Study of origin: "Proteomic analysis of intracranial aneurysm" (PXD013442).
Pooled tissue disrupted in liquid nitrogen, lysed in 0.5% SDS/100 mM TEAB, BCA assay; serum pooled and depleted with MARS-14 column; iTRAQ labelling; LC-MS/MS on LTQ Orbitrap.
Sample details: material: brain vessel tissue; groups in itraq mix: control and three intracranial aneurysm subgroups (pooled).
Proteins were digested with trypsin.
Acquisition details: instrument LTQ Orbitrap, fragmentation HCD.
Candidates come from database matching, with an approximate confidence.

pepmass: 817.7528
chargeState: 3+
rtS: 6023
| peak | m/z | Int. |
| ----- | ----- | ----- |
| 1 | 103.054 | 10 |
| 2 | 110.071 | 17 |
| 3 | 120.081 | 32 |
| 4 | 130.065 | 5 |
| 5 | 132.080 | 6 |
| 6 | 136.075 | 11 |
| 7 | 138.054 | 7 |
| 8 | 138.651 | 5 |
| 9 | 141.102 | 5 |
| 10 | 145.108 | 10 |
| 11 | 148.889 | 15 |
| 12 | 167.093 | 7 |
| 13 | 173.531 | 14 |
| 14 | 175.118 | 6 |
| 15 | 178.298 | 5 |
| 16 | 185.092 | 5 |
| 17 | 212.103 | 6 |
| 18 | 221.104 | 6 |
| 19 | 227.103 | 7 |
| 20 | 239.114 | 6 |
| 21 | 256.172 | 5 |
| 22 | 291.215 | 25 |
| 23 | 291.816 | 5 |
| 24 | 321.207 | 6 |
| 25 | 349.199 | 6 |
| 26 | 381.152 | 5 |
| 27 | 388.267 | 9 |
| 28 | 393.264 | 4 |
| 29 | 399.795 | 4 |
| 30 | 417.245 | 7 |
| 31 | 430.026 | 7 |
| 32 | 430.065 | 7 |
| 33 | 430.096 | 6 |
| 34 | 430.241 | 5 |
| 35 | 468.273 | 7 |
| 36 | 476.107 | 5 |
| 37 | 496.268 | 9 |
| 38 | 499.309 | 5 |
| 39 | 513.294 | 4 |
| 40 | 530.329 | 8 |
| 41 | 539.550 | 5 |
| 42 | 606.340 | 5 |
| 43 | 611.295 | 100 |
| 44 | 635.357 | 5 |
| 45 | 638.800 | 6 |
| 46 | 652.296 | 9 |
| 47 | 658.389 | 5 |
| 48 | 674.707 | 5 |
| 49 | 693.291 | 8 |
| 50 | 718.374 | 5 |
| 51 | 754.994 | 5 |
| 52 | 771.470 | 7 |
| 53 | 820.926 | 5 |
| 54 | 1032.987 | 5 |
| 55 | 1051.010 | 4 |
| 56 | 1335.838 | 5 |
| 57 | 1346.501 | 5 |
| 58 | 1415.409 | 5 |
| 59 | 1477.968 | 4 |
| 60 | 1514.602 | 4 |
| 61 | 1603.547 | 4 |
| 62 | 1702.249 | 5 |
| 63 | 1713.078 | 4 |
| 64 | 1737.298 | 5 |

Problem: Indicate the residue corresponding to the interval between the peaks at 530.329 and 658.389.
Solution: The step is 128.060; glutamine (Q) has residue mass 128.059 and matches it.

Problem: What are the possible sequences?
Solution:
1) (itraq4)-GFFDPNTHENLTYLQLLER | 0.99

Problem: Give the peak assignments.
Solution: y1 +R (175.118) | y3 +LE (417.245) | y4 +L (530.329) | y5 +Q (658.389) | y6 +L (771.470) | b2 +(itraq4)-GF (349.199) | b3 +F (496.268) | b4 +D (611.295) | b10²⁺ (652.296) | a2 (321.207) | a3 (468.273) | int. PN (212.103) | int. TH-H2O (221.104) | int. TH (239.114) | int. HEN (381.152) | int. PNTHEN (693.291) | immonium H (110.071) | immonium F (120.081) | immonium Y (136.075) | whole tag (145.108)

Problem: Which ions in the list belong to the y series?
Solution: y1, y3, y4, y5 and y6.